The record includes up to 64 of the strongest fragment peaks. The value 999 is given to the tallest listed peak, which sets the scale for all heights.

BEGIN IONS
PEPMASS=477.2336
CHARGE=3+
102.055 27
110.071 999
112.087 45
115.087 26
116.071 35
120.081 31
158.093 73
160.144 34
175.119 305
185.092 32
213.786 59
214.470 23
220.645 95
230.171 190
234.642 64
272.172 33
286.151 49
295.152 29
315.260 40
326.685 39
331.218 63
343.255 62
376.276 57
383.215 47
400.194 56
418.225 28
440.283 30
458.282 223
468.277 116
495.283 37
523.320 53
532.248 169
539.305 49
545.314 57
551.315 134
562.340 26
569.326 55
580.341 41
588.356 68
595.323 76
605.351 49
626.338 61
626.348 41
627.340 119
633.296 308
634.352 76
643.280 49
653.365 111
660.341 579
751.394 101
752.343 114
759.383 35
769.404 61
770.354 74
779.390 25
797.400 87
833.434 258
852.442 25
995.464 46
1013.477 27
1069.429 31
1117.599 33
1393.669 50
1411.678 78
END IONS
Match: [TMT6plex]-IDSDHTDNQR
Est. probability: 99%
Mass error: -0.5 ppm
Intensity explained: 59%
Bond coverage: 8 of 9
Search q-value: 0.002
Measured neutral mass: 1428.679 Da
Specificity: one end was not made by the enzyme
Order not shown by the fragments: N8-Q9
Peaks accounted for: Imm-H 110.071, Imm-R-NH3 112.087, y1-NH3+ 158.093, y1+ 175.119, whole tag 230.171, y2-NH3+ 286.151, a1+ 315.260, b1+ 343.255, y3-NH3+ 400.194, b2+ 458.282, y4+ 532.248, b3+ 545.314, y5+ 633.296, b4+ 660.341, y6-H2O+ 752.343, a5+ 769.404, y6+ 770.354, b5-H2O+ 779.390, b5+ 797.400, b7-H2O+ 995.464, b7+ 1013.477, y9-H2O+ 1069.429

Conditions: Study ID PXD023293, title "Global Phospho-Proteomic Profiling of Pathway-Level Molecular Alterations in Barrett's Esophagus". Sample from Homo sapiens. The sample: material: esophageal biopsy; multiplexed: Barrett's esophagus, paired adjacent normal and non-Barrett's control biopsies. The digesting enzyme was trypsin. Acquisition instrument: Q Exactive HF-X. Fragment m/z values are singly charged equivalents where a charge could be assigned, and as recorded otherwise.